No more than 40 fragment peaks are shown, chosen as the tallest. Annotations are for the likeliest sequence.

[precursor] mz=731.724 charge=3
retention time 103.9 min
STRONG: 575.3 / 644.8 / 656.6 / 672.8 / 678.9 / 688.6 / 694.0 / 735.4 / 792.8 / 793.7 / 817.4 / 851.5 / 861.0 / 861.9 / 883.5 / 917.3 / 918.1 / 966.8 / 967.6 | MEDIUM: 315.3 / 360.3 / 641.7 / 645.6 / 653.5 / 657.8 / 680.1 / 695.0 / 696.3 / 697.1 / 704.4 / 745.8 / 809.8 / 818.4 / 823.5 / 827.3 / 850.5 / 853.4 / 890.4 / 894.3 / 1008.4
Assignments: 315.3 [y2 +C[Carbamidomethyl]K[Label:13C(6)15N(2)]] | 575.3 [y4 +FI] | 704.4 [y5 +E] | 817.4 [y6 +I] | 678.9 [y10^2] | 735.4 [y11^2 +I] | 792.8 [y12^2 +D] | 861.0 [y13^2 +K[Label:13C(6)15N(2)]] | 360.3 [b3 +IM[Oxidation]V] | 745.8 [b12^2] | 883.5 [b14^2 +EF] | 966.8 [y15^2 or b8] | 818.4 [y6 M+1]
Sequence: IM[Oxidation]VIK[Label:13C(6)15N(2)]DIER[Label:13C(6)15N(4)]EDIEFIC[Carbamidomethyl]K[Label:13C(6)15N(2)]
Posterior probability: 99%
Chemical formula: C77[13C]18H159N15[15N]8O30S2
Calculated monoisotopic mass: 2192.1431 Da
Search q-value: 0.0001
Protein's organism: Homo sapiens
Order taken from the database: I1-V3, E8-D11, C16-K17

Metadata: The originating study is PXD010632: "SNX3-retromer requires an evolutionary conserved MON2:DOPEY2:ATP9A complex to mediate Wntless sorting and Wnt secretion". Species: Homo sapiens. The protein sample was treated with trypsin for digestion. Peptides were fragmented with CID and the spectra were recorded on LTQ Orbitrap Velos. Fragments were measured at unit resolution, so match them within 0.5 m/z.